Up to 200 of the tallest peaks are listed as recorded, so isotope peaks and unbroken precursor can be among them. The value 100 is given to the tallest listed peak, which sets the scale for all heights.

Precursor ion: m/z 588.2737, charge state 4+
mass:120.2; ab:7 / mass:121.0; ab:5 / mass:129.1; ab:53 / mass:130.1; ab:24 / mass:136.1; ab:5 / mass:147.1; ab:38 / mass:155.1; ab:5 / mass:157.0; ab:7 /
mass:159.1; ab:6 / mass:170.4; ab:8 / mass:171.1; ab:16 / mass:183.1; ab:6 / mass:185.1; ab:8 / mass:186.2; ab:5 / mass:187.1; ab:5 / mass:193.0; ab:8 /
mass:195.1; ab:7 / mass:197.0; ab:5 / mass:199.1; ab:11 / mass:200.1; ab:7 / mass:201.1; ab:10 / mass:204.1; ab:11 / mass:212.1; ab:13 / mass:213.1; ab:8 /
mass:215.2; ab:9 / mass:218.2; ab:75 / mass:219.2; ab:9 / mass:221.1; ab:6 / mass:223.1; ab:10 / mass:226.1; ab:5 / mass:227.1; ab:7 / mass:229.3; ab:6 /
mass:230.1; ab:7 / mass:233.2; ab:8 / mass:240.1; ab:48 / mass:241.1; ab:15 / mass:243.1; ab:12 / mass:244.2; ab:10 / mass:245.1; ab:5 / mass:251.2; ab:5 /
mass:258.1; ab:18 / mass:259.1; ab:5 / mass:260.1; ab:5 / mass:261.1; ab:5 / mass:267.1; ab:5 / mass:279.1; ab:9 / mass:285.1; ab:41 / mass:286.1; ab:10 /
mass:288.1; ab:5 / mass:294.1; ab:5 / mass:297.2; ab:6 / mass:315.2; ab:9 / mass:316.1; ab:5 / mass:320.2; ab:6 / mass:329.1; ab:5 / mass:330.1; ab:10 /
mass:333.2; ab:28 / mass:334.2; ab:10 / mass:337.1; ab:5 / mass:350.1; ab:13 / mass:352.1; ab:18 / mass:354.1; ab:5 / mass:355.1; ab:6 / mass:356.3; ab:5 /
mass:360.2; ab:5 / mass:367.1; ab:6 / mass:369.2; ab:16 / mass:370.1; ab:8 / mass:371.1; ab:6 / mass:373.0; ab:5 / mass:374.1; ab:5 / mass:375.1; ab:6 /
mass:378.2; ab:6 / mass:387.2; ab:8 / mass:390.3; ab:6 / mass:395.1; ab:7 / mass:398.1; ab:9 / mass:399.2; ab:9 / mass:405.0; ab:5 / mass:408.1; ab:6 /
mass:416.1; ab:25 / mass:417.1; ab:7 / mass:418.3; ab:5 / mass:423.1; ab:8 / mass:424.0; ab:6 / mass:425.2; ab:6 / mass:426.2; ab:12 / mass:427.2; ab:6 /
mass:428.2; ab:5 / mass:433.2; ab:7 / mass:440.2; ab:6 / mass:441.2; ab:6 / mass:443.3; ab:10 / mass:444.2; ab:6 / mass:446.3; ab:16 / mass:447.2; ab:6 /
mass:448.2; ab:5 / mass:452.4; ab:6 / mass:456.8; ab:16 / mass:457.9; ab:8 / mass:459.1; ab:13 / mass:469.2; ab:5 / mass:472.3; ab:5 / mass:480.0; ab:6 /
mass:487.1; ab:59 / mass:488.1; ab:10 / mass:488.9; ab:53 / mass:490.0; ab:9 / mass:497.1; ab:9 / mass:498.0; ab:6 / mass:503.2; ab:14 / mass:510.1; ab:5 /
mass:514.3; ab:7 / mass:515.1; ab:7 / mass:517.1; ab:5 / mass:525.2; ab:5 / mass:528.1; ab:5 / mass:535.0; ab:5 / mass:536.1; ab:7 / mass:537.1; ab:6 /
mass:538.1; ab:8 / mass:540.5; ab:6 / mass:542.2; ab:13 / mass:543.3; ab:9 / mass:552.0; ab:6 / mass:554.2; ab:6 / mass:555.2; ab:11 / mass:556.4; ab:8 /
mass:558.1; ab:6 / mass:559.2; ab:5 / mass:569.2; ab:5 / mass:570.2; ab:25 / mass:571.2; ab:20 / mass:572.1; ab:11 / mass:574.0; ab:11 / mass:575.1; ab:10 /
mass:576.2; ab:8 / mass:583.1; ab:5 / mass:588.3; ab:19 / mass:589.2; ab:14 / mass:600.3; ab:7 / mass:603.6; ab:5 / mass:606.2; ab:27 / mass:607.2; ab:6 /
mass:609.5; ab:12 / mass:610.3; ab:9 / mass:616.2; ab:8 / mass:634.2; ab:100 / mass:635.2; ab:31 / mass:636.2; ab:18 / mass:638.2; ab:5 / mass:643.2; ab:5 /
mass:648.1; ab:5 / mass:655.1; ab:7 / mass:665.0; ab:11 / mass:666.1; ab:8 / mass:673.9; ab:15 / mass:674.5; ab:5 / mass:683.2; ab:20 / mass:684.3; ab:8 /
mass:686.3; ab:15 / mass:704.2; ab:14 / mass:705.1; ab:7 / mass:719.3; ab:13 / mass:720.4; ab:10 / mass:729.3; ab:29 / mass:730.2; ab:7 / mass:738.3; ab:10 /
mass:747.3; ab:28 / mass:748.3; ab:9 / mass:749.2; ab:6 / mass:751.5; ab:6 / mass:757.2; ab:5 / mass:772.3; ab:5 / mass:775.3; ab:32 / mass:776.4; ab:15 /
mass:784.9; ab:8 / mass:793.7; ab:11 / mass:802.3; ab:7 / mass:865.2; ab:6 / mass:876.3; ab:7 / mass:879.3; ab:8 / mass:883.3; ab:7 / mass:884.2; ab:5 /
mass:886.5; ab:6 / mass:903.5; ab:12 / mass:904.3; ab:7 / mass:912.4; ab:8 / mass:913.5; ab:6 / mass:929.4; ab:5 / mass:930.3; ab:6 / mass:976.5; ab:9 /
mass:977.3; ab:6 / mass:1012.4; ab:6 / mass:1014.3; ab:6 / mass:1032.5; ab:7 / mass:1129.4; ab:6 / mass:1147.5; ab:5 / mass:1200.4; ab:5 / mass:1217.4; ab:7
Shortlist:
1. HM(+15.99)MAFIEQEANEKAEEIDAK (0.95)
Modifications: oxidation on M2
Calculated mass: 2349.0617 Da
Intensity explained: 35%
Assignments: 147.1 = y1, 218.2 = y2, 333.2 = y3, 446.3 = y4, 704.2 = y6, 775.3 = y7, 903.5 = y8, 1032.5 = y9, 574.0 = y10(2+), 609.5 = y11(2+), 673.9 = y12(2+), 285.1 = b2, 416.1 = b3, 487.1 = b4, 634.2 = b5, 747.3 = b6, 876.3 = b7, 129.1 = y1-H2O, 201.1 = y2-NH3, 315.2 = y3-H2O, 686.3 = y6-H2O, 267.1 = b2-H2O, 398.1 = b3-H2O, 606.2 = a5, 738.3 = y13(2+) or y19(3+), 417.1 = b3 isotope, 447.2 = y4 isotope, 488.1 = b4 isotope, 635.2 = b5 isotope, 705.1 = y6 isotope, 748.3 = b6 isotope, 776.4 = y7 isotope, 904.3 = y8 isotope

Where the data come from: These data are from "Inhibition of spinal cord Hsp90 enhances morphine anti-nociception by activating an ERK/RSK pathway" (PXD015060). The sample analysed here came from Mus musculus. Conditions of this sample: material: spinal cord lysate; extract: SDS-PAGE gel slice, in-gel trypsin digest. The mass spectrometer was Orbitrap Fusion Lumos. Low-resolution MS/MS; allow 0.5 m/z on fragment masses.